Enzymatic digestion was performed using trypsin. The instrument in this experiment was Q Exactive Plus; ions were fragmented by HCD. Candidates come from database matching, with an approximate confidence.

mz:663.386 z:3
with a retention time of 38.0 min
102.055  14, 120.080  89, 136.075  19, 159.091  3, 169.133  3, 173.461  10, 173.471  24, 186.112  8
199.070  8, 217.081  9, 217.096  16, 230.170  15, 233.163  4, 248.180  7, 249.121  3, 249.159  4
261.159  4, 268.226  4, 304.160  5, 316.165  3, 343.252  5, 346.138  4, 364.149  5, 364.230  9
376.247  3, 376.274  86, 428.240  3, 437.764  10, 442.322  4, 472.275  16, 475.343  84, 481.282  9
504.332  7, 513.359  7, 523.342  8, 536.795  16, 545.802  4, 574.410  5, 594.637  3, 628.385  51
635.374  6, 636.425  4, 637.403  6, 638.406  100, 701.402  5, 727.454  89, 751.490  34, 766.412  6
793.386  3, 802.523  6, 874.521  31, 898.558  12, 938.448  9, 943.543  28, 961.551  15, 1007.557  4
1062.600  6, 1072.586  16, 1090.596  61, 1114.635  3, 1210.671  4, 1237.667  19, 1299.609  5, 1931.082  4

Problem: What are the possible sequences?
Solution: {"(tmt)-LVADVFSEFLYVK(tmt)": "99%"}

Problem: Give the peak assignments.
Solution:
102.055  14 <imm. E>, 120.080  89 <imm. F>, 136.075  19 <imm. Y>, 159.091  3 <?>, 169.133  3 <?>, 173.461  10 <?>, 173.471  24 <?>, 186.112  8 <?>
199.070  8 <internal-SE-H2O>, 217.081  9 <internal-SE>, 217.096  16 <?>, 230.170  15 <cleaved tag>, 233.163  4 <internal-FL-CO>, 248.180  7 <?>, 249.121  3 <?>, 249.159  4 <?>
261.159  4 <internal-FL>, 268.226  4 <?>, 304.160  5 <?>, 316.165  3 <?>, 343.252  5 <b1>, 346.138  4 <internal-FSE-H2O>, 364.149  5 <internal-FSE>, 364.230  9 <?>
376.247  3 <y4^2>, 376.274  86 <y1>, 428.240  3 <?>, 437.764  10 <?>, 442.322  4 <b2>, 472.275  16 <?>, 475.343  84 <y2>, 481.282  9 <?>
504.332  7 <?>, 513.359  7 <b3>, 523.342  8 <?>, 536.795  16 <?>, 545.802  4 <?>, 574.410  5 <?>, 594.637  3 <?>, 628.385  51 <b4>
635.374  6 <?>, 636.425  4 <?>, 637.403  6 <?>, 638.406  100 <y3>, 701.402  5 <?>, 727.454  89 <b5>, 751.490  34 <y4>, 766.412  6 <?>
793.386  3 <?>, 802.523  6 <?>, 874.521  31 <b6>, 898.558  12 <y5>, 938.448  9 <?>, 943.543  28 <b7-H2O>, 961.551  15 <b7>, 1007.557  4 <?>
1062.600  6 <a8>, 1072.586  16 <b8-H2O>, 1090.596  61 <b8>, 1114.635  3 <y7>, 1210.671  4 <?>, 1237.667  19 <b9>, 1299.609  5 <?>, 1931.082  4 <?>

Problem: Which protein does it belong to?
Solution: Uncharacterized protein (CTHT_0031770, G0S4V1, Chaetomium thermophilum), residues 31 to 43.

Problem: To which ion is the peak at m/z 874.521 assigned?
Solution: Assignment for m/z 874.521: b6, i.e. the first 6 residues (LVADVF), charge 1+.

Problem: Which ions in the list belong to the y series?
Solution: y1, y2, y3, y4, y5 and y7.

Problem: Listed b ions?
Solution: b1, b2, b3, b4, b5, b6, b7, b8 and b9.